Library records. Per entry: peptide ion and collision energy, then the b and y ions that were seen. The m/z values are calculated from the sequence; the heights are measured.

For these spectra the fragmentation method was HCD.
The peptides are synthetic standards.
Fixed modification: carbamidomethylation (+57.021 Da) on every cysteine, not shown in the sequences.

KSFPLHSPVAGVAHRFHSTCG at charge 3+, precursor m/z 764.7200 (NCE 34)
> 216.13, 18 <b2>
> 236.07, 100 <y2>
> 337.12, 24 <y3>
> 355.70, 15 <b6++>
> 363.20, 31 <b3>
> 399.22, 11 <b7++>
> 447.75, 11 <b8++>
> 497.28, 13 <b9++>
> 501.22, 18 <y8++>
> 561.21, 22 <y5>
> 561.31, 19 <b11++>
> 573.34, 12 <b5>
> 614.79, 13 <y11++>
> 650.30, 21 <y12++>
> 710.40, 28 <b6>
> 748.36, 70 <y14++>
> 791.88, 61 <y15++>
> 797.43, 28 <b7>
> 860.41, 69 <y16++>
> 864.38, 38 <y7>
> 935.01, 15 <b17++>
> 965.48, 74 <y18++>
> 1001.44, 60 <y8>
> 1072.47, 54 <y9>
> 1082.53, 13 <y20++>
> 1171.54, 12 <y10>
> 1228.56, 42 <y11>
> 1299.60, 28 <y12>
> 1495.72, 16 <y14>

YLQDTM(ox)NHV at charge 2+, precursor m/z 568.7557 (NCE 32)
> 255.15, 41 <y2>
> 277.15, 55 <b2>
> 309.14, 9 <y5++>
> 369.19, 27 <y3>
> 405.21, 8 <b3>
> 430.68, 11 <y7++>
> 487.22, 7 <y8++>
> 516.22, 18 <y4>
> 520.24, 4 <b4>
> 617.27, 47 <y5>
> 732.30, 98 <y6>
> 860.36, 100 <y7>
> 973.44, 29 <y8>

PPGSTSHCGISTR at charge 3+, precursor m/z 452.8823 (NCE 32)
> 175.12, 11 <y1>
> 195.11, 1 <b2>
> 276.17, 4 <y2>
> 332.66, 6 <b7++>
> 339.17, 3 <b4>
> 347.17, 5 <y6++>
> 363.20, 24 <y3>
> 412.67, 5 <b8++>
> 415.70, 18 <y7++>
> 440.21, 3 <b5>
> 441.18, 4 <b9++>
> 459.22, 9 <y8++>
> 476.28, 11 <y4>
> 509.74, 8 <y9++>
> 527.25, 11 <b6>
> 533.30, 59 <y5>
> 553.26, 20 <y10++>
> 581.77, 51 <y11++>
> 630.29, 100 <y12++>
> 664.30, 10 <b7>
> 693.33, 69 <y6>
> 830.39, 20 <y7>
> 917.43, 18 <y8>
> 1018.47, 5 <y9>
> 1105.51, 4 <y10>
> 1162.53, 7 <y11>

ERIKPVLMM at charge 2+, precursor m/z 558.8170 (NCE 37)
> 150.06, 85 <y1>
> 281.10, 70 <y2>
> 286.15, 24 <b2>
> 312.70, 19 <b5++>
> 362.23, 29 <b6++>
> 399.24, 12 <b3>
> 418.77, 25 <b7++>
> 484.29, 10 <b8++>
> 494.30, 6 <y8++>
> 527.33, 100 <b4>
> 624.38, 7 <b5>
> 723.45, 85 <b6>
> 836.54, 69 <b7>
> 967.58, 14 <b8>

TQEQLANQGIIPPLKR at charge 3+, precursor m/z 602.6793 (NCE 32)
> 175.12, 5 <y1>
> 230.11, 25 <b2>
> 257.18, 1 <y4++>
> 303.21, 1 <y2>
> 305.71, 22 <y5++>
> 359.16, 6 <b3>
> 362.25, 3 <y6++>
> 416.30, 1 <y3>
> 447.30, 1 <y8++>
> 487.21, 4 <b4>
> 511.33, 1 <y9++>
> 513.35, 11 <y4>
> 568.35, 4 <y10++>
> 600.30, 5 <b5>
> 603.87, 11 <y11++>
> 610.40, 100 <y5>
> 660.41, 6 <y12++>
> 671.34, 4 <b6>
> 723.49, 31 <y6>
> 785.38, 1 <b7>
> 788.96, 16 <y14++>
> 836.57, 7 <y7>
> 893.59, 23 <y8>
> 913.44, 1 <b8>
> 970.46, 7 <b9>
> 1021.65, 4 <y9>
> 1083.54, 1 <b10>
> 1135.69, 5 <y10>
> 1206.73, 4 <y11>
> 1319.82, 2 <y12>

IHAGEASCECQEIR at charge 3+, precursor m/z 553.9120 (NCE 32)
> 175.12, 42 <y1>
> 251.15, 34 <b2>
> 288.20, 39 <y2>
> 290.15, 13 <b6++>
> 322.19, 14 <b3>
> 333.66, 10 <b7++>
> 353.17, 14 <y5++>
> 379.21, 10 <b4>
> 417.25, 40 <y3>
> 497.71, 9 <y7++>
> 508.25, 30 <b5>
> 541.22, 6 <y8++>
> 545.30, 57 <y4>
> 579.29, 57 <b6>
> 666.32, 35 <b7>
> 705.33, 100 <y5>
> 826.35, 13 <b8>
> 834.38, 58 <y6>
> 955.39, 16 <b9>
> 994.41, 16 <y7>

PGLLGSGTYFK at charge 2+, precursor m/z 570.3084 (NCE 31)
> 147.11, 34 <y1>
> 155.08, 68 <b2>
> 268.17, 85 <b3>
> 294.18, 20 <y2>
> 381.25, 16 <b4>
> 438.27, 3 <b5>
> 457.24, 5 <y3>
> 525.30, 5 <b6>
> 615.31, 6 <y5>
> 702.35, 15 <y6>
> 759.37, 100 <y7>
> 872.45, 53 <y8>
> 985.54, 22 <y9>
> 1042.56, 39 <y10>

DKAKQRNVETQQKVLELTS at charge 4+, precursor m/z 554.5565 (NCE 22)
> 106.05, 37 <y1>
> 207.10, 19 <y2>
> 244.13, 1 <b2>
> 320.18, 1 <y3>
> 433.57, 1 <b11+++>
> 449.22, 1 <y4>
> 470.77, 1 <b8++>
> 518.95, 1 <b13+++>
> 535.29, 3 <b9++>
> 551.97, 1 <b14+++>
> 585.81, 1 <b10++>
> 589.67, 5 <b15+++>
> 632.68, 28 <b16+++>
> 649.84, 2 <b11++>
> 661.38, 12 <y6>
> 670.38, 100 <b17+++>
> 704.06, 70 <b18+++>
> 713.87, 4 <b12++>
> 777.92, 1 <b13++>
> 827.46, 2 <b14++>
> 884.00, 2 <b15++>
> 948.52, 1 <b16++>

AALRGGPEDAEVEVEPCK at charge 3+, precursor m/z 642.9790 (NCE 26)
> 143.08, 4 <b2>
> 147.11, 6 <y1>
> 307.14, 6 <y2>
> 312.18, 1 <b7++>
> 376.71, 4 <b8++>
> 381.18, 3 <y6++>
> 404.20, 85 <y3>
> 412.27, 5 <b4>
> 430.71, 15 <y7++>
> 434.22, 47 <b9++>
> 469.74, 42 <b10++>
> 526.31, 7 <b6>
> 533.24, 35 <y4>
> 534.26, 73 <b11++>
> 583.79, 21 <b12++>
> 632.31, 62 <y5>
> 648.31, 21 <b13++>
> 697.85, 3 <b14++>
> 752.40, 18 <b8>
> 761.35, 100 <y6>
> 860.42, 64 <y7>
> 867.43, 38 <b9>
> 892.93, 3 <y16++>
> 938.47, 35 <b10>
> 989.46, 19 <y8>
> 1060.50, 5 <y9>
> 1067.51, 82 <b11>
> 1166.58, 10 <b12>
> 1175.52, 1 <y10>
> 1295.62, 6 <b13>